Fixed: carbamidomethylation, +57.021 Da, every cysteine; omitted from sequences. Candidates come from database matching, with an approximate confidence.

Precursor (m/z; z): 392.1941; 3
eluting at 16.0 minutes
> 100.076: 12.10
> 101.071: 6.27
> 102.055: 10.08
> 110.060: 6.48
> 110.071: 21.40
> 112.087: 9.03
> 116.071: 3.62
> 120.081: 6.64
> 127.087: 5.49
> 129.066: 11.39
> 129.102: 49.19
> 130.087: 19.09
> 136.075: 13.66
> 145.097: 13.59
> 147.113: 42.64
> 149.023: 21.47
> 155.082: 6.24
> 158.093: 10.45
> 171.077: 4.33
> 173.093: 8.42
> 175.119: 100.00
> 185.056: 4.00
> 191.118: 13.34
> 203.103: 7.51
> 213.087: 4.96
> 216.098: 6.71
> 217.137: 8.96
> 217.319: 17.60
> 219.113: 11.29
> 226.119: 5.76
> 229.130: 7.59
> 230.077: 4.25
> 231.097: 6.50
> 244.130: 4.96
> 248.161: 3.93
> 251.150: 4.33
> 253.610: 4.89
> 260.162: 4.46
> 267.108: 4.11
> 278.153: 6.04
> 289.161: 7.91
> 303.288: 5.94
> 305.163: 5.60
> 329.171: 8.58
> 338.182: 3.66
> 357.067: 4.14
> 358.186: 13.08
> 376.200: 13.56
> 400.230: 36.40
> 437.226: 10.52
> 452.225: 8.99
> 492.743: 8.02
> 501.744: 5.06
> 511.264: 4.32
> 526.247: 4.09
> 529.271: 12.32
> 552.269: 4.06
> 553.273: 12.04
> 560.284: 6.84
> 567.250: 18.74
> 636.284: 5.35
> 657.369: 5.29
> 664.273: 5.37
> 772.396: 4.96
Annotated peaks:
  175.119 y1 +R
  400.230 y3 +PQ
  529.271 y4 +E
  657.369 y5 +K
  772.396 y6 +D
  437.226 y7^2+ +T
  501.744 y8^2+ +E
  552.269 y9^2+ +T
  173.093 b2 +AT
  158.093 y1-17
  511.264 y4-18
  492.743 y8-18^2+
  155.082 b2-18
  145.097 a2
  101.071 Imm-Q
  102.055 Imm-E
  112.087 Imm-R-17
Top hit: ATETDKEPQR - 0.99
Modified residues: none | Molecular formula: C47H79N15O20 | Explained intensity: 35% | Protein's organism: Homo sapiens | Neutral mass: 1173.560 Da

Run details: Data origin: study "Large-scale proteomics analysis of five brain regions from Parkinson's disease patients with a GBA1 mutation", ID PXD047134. Species: Homo sapiens. Sample conditions: material: brain tissue; clinical group: control. Peptides were produced with trypsin as the protease. The spectra come from Q Exactive HF, and fragmentation was by HCD.